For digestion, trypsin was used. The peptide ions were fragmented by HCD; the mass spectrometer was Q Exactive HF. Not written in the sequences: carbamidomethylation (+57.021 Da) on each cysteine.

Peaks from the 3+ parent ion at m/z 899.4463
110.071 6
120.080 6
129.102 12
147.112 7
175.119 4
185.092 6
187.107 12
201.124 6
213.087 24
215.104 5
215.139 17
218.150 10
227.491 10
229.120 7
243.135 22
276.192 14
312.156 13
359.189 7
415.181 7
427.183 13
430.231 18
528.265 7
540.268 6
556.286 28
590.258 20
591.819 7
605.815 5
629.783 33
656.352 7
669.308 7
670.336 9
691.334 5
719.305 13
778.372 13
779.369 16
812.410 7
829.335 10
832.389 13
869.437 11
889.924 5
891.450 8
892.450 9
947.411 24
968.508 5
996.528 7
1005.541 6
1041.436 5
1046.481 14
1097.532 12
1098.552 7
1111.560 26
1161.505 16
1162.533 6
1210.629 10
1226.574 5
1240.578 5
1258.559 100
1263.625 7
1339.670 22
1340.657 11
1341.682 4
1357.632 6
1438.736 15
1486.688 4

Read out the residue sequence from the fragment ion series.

Precursor m/z 899.4463, charge 3+, neutral mass 2695.317 Da.

From a start of water plus a proton (19.018), the y ions read from the C-terminal end:
y1 147.112: +128.094 = K
y2 218.150: +71.038 = A
y4 430.231: +212.081 = a gap (could be D + P, in either order)
y5 590.258: +160.027 = C(+57.02)
y6 719.305: +129.047 = E
y7 832.389: +113.084 = L/I
y8 947.411: +115.022 = D
y9 1046.481: +99.070 = V
y10 1161.505: +115.024 = D
y11 1258.559: +97.054 = P
y12 1357.632: +99.073 = V
y13 1486.688: +129.056 = E
What is left from the last y ion to MH+: 1209.64 = an open gap

b ladder (N-terminus first), start = proton (1.007):
b2 243.135: +242.128 = a gap (could be E + L/I, or K + N, in either order)
b4 415.181: +172.046 = a gap (could be D + G, in either order)
b5 528.265: +113.084 = L/I
b6 656.352: +128.087 = K
b? 996.528: +340.176 = an open gap
b? 1111.560: +115.032 = D
b? 1210.629: +99.069 = V
b? 1339.670: +129.041 = E
b? 1438.736: +99.066 = V

From these steps alone: [242.128 Da][172.046 Da]LK[340.176 Da]DVEVPDVDLEC[212.081 Da]AK. Read L as L or I.

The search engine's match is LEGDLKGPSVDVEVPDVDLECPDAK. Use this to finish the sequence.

242.128 Da is LE, whose residues add up to 242.127.
172.046 Da is GD, whose residues add up to 172.048.
340.176 Da is GPSV, whose residues add up to 340.175.
212.081 Da is PD, whose residues add up to 212.080.
Peptide mass: 2695.290 Da (calculated).

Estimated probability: 0.90
Marked peaks: 129.102 y1-H2O | 147.112 y1 | 185.092 internal PS | 187.107 internal SV | 201.124 y2-NH3 | 213.087 internal PD | 215.104 internal VD | 215.139 a2 | 218.150 y2 | 243.135 b2 | 312.156 internal VPD | 415.181 b4 | 427.183 internal PDVD | 430.231 y4 | 528.265 b5 | 540.268 internal PDVDL | 556.286 b11++ | 590.258 y5 | 605.815 b12++ | 629.783 y11++ | 656.352 b6 | 669.308 internal PDVDLE | 670.336 b13++ | 719.305 y6 | 832.389 y7 | 947.411 y8 | 996.528 b10 | 1046.481 y9 | 1111.560 b11 | 1161.505 y10 | 1210.629 b12 | 1258.559 y11 | 1339.670 b13 | 1357.632 y12 | 1438.736 b14 | 1486.688 y13